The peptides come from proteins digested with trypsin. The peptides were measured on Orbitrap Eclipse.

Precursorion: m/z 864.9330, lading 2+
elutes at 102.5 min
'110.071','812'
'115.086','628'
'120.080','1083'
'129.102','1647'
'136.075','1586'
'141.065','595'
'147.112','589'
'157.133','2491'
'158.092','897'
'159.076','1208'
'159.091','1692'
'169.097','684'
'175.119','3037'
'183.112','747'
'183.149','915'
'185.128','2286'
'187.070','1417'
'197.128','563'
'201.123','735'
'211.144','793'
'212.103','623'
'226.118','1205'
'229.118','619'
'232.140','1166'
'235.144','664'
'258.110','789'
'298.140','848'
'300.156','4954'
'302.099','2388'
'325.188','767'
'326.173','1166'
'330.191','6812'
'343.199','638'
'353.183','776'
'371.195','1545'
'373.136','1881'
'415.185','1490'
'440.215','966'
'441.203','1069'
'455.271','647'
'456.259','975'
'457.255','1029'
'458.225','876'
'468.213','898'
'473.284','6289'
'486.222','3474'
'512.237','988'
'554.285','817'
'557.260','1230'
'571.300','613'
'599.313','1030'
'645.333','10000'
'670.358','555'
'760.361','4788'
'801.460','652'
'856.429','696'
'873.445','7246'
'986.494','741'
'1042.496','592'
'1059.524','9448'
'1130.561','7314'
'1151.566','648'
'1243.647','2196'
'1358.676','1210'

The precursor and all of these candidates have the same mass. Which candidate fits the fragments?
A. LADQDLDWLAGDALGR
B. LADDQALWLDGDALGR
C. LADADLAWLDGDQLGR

Answer: C, LADADLAWLDGDQLGR. Matched ions (b and y): 4 for A, 5 for B and 16 for C.

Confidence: firm
Peak annotations: [(157.133, "a2"), (158.092, "y1-NH3"), (159.076, "int. AD-CO"), (159.091, "imm W"), (175.119, "y1"), (185.128, "b2"), (187.070, "int. AD"), (201.123, "int. DL-CO"), (229.118, "int. DL"), (232.140, "y2"), (258.110, "int. ADA"), (300.156, "b3"), (302.099, "int. DAD"), (343.199, "a4"), (353.183, "b4-H2O"), (371.195, "b4"), (373.136, "int. ADAD"), (415.185, "int. DADL"), (455.271, "y4-H2O"), (456.259, "y4-NH3"), (458.225, "a5"), (468.213, "b5-H2O"), (473.284, "y4"), (486.222, "b5"), (599.313, "b6"), (645.333, "y6"), (760.361, "y7"), (856.429, "b8"), (873.445, "y8"), (1042.496, "y9-NH3"), (1059.524, "y9"), (1130.561, "y10"), (1243.647, "y11"), (1358.676, "y12")]